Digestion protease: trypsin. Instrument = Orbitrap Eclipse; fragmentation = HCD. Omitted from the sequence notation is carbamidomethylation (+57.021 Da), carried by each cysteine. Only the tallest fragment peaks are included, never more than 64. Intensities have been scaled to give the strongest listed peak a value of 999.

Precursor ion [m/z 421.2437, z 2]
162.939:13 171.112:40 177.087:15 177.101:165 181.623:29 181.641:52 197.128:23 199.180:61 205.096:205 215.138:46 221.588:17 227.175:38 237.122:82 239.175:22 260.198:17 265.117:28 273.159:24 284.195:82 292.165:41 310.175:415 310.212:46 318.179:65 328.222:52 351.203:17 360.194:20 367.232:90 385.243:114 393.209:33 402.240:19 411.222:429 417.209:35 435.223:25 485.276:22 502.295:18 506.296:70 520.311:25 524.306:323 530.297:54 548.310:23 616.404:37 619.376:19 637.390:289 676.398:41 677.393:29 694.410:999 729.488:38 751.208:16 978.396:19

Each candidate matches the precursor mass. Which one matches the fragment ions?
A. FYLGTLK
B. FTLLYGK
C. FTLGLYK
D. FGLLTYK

D, sequence FGLLTYK. The number of matched b and y ions is 2 for A, 1 for B, 2 for C and 7 for D.

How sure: secure
Annotation: int GL at 171.112 | a2 at 177.101 | int LT-H2O at 197.128 | int LL-CO at 199.180 | b2 at 205.096 | int LT at 215.138 | int LL at 227.175 | int TY-CO at 237.122 | int TY at 265.117 | int GLL at 284.195 | y2-H2O at 292.165 | y2 at 310.175 | int LLT-H2O at 310.212 | b3 at 318.179 | int LLT at 328.222 | int GLLT at 385.243 | y3-H2O at 393.209 | y3 at 411.222 | y4-H2O at 506.296 | y4 at 524.306 | y5-H2O at 619.376 | y5 at 637.390 | y6-H2O at 676.398 | y6 at 694.410